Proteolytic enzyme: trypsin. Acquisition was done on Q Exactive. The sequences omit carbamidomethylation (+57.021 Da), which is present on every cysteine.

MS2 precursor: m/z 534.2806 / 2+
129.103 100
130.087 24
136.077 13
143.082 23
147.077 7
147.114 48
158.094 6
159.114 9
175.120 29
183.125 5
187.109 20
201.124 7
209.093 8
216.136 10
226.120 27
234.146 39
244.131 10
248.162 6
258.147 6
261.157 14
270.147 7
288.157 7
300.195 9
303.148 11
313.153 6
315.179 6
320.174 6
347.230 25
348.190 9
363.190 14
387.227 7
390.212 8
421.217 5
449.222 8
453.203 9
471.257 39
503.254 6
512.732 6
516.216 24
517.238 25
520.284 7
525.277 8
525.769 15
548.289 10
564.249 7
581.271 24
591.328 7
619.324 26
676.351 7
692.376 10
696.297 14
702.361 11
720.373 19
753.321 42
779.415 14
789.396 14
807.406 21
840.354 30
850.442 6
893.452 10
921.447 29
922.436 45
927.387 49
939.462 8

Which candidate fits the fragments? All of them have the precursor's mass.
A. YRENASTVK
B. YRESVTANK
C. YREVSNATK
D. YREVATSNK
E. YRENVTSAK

Candidate D, YREVATSNK. Ion matches (b and y): 5 for A, 6 for B, 6 for C, 10 for D and 4 for E.

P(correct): 0.99
Fragment annotation: {"y1-H2O": 129.103, "y1-NH3": 130.087, "imm(Y)": 136.077, "y1": 147.114, "y2-NH3": 244.131, "y2": 261.157, "b2-NH3": 303.148, "b2": 320.174, "y3": 348.190, "b3": 449.222, "y5-NH3": 503.254, "prec-H2O++": 525.277, "prec-NH3++": 525.769, "b4": 548.289, "a5": 591.328, "b5": 619.324, "a6": 692.376, "b6-H2O": 702.361, "b6": 720.373, "a7": 779.415, "b7-H2O": 789.396, "b7": 807.406, "a8": 893.452, "b8": 921.447}